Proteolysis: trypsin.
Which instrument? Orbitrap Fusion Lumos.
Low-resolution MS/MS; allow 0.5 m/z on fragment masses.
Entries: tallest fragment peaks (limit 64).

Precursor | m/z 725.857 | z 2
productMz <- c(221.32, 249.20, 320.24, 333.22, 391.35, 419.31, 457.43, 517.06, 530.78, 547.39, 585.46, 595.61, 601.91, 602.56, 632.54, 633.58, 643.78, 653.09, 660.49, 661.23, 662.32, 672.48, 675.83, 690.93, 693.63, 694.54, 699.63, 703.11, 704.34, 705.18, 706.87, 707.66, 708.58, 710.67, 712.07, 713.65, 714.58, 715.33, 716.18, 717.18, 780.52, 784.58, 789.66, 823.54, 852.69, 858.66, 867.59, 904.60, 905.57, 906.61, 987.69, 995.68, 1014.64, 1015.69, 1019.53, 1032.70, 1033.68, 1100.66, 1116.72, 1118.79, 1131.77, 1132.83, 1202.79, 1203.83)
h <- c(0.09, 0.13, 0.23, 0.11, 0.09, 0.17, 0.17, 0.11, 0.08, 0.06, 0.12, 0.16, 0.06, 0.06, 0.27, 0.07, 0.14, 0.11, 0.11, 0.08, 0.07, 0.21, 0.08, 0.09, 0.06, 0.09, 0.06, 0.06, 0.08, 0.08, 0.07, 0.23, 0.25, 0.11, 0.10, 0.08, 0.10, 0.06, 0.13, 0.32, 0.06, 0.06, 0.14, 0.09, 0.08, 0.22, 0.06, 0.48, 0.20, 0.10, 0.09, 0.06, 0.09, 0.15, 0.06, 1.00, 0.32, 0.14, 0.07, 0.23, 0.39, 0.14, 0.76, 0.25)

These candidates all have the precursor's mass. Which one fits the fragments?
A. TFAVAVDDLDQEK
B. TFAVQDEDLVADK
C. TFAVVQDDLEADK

Select B (TFAVQDEDLVADK). Compare the matched b and y ions: 11 for A, 18 for B and 11 for C.

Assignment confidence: 99%
Ions assigned: a2+ (221.32) | b2+ (249.20) | b3+ (320.24) | y3+ (333.22) | a4+ (391.35) | b4+ (419.31) | y9++ (517.06) | b5+ (547.39) | y11++ (601.91) | y6+ (660.49) | y12++ (675.83) | precursor-H2O++ (717.18) | y7+ (789.66) | y8+ (904.60) | y8+ 13C (905.57) | y9-H2O+ (1014.64) | y9-NH3+ (1015.69) | b9+ (1019.53) | y9+ (1032.70) | y9+ 13C (1033.68) | b10-H2O+ (1100.66) | b10+ (1118.79) | y10+ (1131.77) | y10+ 13C (1132.83) | y11+ (1202.79) | y11+ 13C (1203.83)